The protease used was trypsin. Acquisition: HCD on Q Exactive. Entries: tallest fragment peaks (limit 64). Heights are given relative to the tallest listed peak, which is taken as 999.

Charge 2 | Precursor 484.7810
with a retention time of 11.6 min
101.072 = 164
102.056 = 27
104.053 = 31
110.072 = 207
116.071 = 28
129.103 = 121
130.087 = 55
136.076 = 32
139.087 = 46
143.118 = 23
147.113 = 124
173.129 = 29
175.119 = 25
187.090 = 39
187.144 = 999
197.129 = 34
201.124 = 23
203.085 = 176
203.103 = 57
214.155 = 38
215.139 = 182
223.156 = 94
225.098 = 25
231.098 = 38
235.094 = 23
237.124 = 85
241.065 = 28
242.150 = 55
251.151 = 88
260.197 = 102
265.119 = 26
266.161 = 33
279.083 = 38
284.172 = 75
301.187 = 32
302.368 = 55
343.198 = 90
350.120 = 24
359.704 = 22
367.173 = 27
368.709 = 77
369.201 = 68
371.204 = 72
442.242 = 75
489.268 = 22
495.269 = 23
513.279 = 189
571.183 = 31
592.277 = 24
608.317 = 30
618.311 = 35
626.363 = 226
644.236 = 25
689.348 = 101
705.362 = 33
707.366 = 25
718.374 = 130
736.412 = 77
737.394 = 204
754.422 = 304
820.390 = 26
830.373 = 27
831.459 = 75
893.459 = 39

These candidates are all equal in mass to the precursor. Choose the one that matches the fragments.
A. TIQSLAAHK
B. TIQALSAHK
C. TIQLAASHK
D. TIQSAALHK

C. Number of matched b and y ions: 6 for A, 7 for B, 9 for C and 6 for D.

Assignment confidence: secure, 99%
Annotation: y1 (147.11); y2 (284.17); y3 (371.20); y4 (442.24); y5 (513.28); y6 (626.36); y7 (754.42); b2 (215.14); b3 (343.20); y1-H2O (129.10); y1-NH3 (130.09); y2-H2O (266.16); y5-H2O (495.27); y7-H2O (736.41); y7-NH3 (737.39); y7-H2O++ (368.71); y7-NH3++ (369.20); b2-H2O (197.13); a2 (187.14); internal-IQ-CO (214.16); internal-SH (225.10); internal-IQ (242.15); internal-AASH (367.17); imm(Q) (101.07); imm(H) (110.07)